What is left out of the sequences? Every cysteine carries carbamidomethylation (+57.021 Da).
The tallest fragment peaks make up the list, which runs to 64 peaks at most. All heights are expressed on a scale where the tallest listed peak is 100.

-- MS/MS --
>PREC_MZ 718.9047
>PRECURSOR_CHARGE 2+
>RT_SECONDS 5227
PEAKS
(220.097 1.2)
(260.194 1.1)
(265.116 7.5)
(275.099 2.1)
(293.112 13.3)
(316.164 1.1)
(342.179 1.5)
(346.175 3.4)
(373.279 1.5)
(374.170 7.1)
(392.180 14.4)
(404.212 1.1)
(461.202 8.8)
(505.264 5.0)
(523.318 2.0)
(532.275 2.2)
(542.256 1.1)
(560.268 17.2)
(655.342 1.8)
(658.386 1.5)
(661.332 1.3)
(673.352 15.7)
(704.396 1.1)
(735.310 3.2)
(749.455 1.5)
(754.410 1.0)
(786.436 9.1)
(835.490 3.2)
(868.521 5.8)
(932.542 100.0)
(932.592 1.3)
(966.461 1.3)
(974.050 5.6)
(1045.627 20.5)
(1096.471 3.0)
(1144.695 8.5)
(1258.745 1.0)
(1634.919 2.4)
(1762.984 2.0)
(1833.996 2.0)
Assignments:
| m/z | ion |
|---|---|
| 260.194 | y2 |
| 373.279 | y3 |
| 835.490 | y7 |
| 932.542 | y8 |
| 1045.627 | y9 |
| 523.318 | y9 2+ |
| 1144.695 | y10 |
| 293.112 | b2 |
| 392.180 | b3 |
| 505.264 | b4 |
| 275.099 | b2-H2O |
| 374.170 | b3-H2O |
| 265.116 | a2 |
| 461.202 | internal PSFE |
| 560.268 | internal PSFEV |
| 673.352 | internal PSFEVI |
Proposed sequence: EYVLPSFEVILK
Confidence in the match: 99%
Calculated monoisotopic mass: 1435.7963 Da
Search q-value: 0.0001
Neutral mass: 1435.795 Da

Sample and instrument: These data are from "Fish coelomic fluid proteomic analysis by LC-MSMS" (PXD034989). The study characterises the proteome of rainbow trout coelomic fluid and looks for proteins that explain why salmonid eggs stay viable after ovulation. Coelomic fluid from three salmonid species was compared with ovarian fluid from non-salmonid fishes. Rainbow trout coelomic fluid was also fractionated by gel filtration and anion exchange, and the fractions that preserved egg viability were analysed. Proteolysis was carried out with trypsin. Instrument used: timsTOF Pro.